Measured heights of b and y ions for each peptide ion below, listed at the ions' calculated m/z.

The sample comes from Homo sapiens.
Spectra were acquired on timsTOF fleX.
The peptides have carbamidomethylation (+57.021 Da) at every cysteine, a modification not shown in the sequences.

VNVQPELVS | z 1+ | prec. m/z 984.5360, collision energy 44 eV
(313.1870, 0.699) [b3]
(441.2456, 0.471) [b4]
(544.2977, 0.978) [y5]
(667.3409, 0.427) [b6]
(672.3563, 0.235) [y6]
(771.4247, 0.066) [y7]
(780.4250, 1.000) [b7]
(879.4935, 0.529) [b8]

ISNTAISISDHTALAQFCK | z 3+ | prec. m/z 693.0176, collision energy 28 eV
(487.2511, 0.162) [b5]
(600.3351, 0.260) [b6]
(639.3008, 0.451) [y11++]
(653.3076, 0.493) [y5]
(712.8726, 0.852) [b14++]
(739.3588, 1.000) [y13++]
(795.9009, 0.556) [y14++]
(831.4194, 0.549) [y15++]
(881.9432, 0.690) [y16++]
(938.9647, 0.662) [y17++]
(982.4807, 0.423) [y18++]
(1477.7104, 0.613) [y13]

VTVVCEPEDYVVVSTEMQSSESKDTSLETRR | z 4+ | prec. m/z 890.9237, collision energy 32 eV
(300.1918, 0.519) [b3]
(399.2602, 0.836) [b4]
(559.2908, 0.375) [b5]
(688.3334, 0.558) [b6]
(862.4741, 0.385) [y7]
(877.9205, 0.760) [y15++]
(942.4418, 0.673) [y16++]
(992.9656, 1.000) [y17++]
(1036.4817, 0.692) [y18++]
(1086.0159, 0.539) [y19++]
(1135.5500, 0.779) [y20++]
(1266.6160, 0.731) [y22++]
(1291.5875, 0.558) [b11]

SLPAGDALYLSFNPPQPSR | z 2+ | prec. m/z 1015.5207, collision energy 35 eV
(359.2037, 0.759) [y3]
(426.2347, 0.976) [b5]
(584.3151, 0.277) [y5]
(681.3679, 1.000) [y6]
(725.3828, 0.783) [b8]
(795.4108, 0.843) [y7]
(888.4462, 0.446) [b9]
(942.4792, 0.650) [y8]
(1001.5302, 0.530) [b10]
(1029.5112, 0.566) [y9]
(1142.5953, 0.687) [y10]
(1235.6306, 0.675) [b12]
(1349.6736, 0.554) [b13]
(1661.8282, 0.108) [y15]

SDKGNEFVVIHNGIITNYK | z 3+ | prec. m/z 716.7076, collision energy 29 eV
(424.2191, 0.655) [y3]
(525.2667, 0.364) [y4]
(586.8248, 0.854) [y10++]
(631.2682, 0.563) [b6]
(636.3589, 0.682) [y11++]
(638.3508, 1.000) [y5]
(755.8860, 0.709) [b14++]
(759.4274, 0.455) [y13++]
(877.4050, 0.236) [b8]
(1059.5582, 0.100) [y9]
(1271.7107, 0.473) [y11]

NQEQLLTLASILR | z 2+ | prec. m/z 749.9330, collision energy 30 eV
(243.1088, 0.577) [b2]
(288.2030, 0.231) [y2]
(372.1514, 0.529) [b3]
(401.2871, 0.510) [y3]
(488.3191, 0.625) [y4]
(500.2100, 0.654) [b4]
(559.3562, 0.654) [y5]
(613.2940, 0.760) [b5]
(672.4403, 1.000) [y6]
(726.3781, 0.789) [b6]
(773.4880, 0.865) [y7]
(827.4258, 0.510) [b7]
(886.5720, 0.548) [y8]
(940.5098, 0.664) [b8]
(999.6561, 0.548) [y9]
(1011.5469, 0.673) [b9]
(1127.7147, 0.904) [y10]
(1256.7573, 0.087) [y11]

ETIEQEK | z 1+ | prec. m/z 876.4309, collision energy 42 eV
(344.1816, 0.987) [b3]
(404.2140, 1.000) [y3]
(473.2242, 0.671) [b4]
(533.2566, 0.474) [y4]
(730.3254, 0.776) [b6]
(747.3883, 0.790) [y6]

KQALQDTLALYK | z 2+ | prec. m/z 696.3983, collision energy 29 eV
(494.2973, 0.535) [y4]
(569.3406, 0.779) [b5]
(684.3675, 1.000) [b6]
(708.4291, 0.570) [y6]
(823.4560, 0.535) [y7]
(898.4993, 0.814) [b8]
(951.5146, 0.849) [y8]
(969.5364, 0.512) [b9]
(1064.5986, 0.465) [y9]
(1082.6205, 0.477) [b10]
(1135.6357, 0.349) [y10]
(1245.6837, 0.105) [b11]

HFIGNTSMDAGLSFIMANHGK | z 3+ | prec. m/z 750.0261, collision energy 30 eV
(143.0709, 0.057) [b2++]
(455.2361, 0.500) [y4]
(526.2732, 0.380) [y5]
(559.2948, 0.335) [y10++]
(566.2480, 0.646) [b11++]
(622.7900, 0.475) [b12++]
(666.3061, 0.399) [b13++]
(757.3628, 1.000) [b7]
(770.3978, 0.165) [y7]
(840.3976, 0.272) [y16++]
(861.9025, 0.456) [b16++]
(897.4191, 0.500) [y17++]
(917.4662, 0.513) [y8]
(982.4719, 0.418) [y19++]
(1074.4673, 0.392) [b10]
(1174.6038, 0.253) [y11]
(1331.6049, 0.209) [b13]

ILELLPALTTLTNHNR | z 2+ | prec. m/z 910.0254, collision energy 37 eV
(227.1754, 0.463) [b2]
(356.2180, 0.834) [b3]
(469.3021, 0.827) [b4]
(582.3861, 1.000) [b5]
(641.3114, 0.165) [y5]
(679.4389, 0.471) [b6]
(750.4760, 0.455) [b7]
(754.3954, 0.471) [y6]
(855.4431, 0.545) [y7]
(956.4908, 0.785) [y8]
(1069.5748, 0.215) [y9]
(1140.6119, 0.190) [y10]
(1178.7395, 0.074) [b11]
(1237.6648, 0.339) [y11]
(1350.7488, 0.570) [y12]

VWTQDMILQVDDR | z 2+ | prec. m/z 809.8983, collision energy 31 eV
(405.1729, 0.390) [y3]
(504.2412, 0.881) [y4]
(632.2998, 0.644) [y5]
(858.4680, 0.322) [y7]
(874.4128, 1.000) [b7]
(989.5084, 0.796) [y8]
(1115.5554, 0.695) [b9]

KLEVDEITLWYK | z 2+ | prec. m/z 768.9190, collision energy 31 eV
(310.1761, 0.853) [y2]
(496.2554, 0.338) [y3]
(585.3243, 0.368) [b5]
(827.4509, 0.912) [b7]
(952.5139, 0.588) [y7]
(1041.5826, 0.662) [b9]
(1227.6620, 1.000) [b10]
(1390.7253, 0.162) [b11]
(1408.7358, 0.721) [y11]

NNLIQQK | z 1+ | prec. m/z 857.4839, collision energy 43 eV
(342.1772, 0.795) [b3]
(403.2299, 0.371) [y3]
(516.3140, 0.599) [y4]
(583.3198, 0.674) [b5]
(629.3981, 0.470) [y5]
(711.3784, 1.000) [b6]
(743.4410, 0.606) [y6]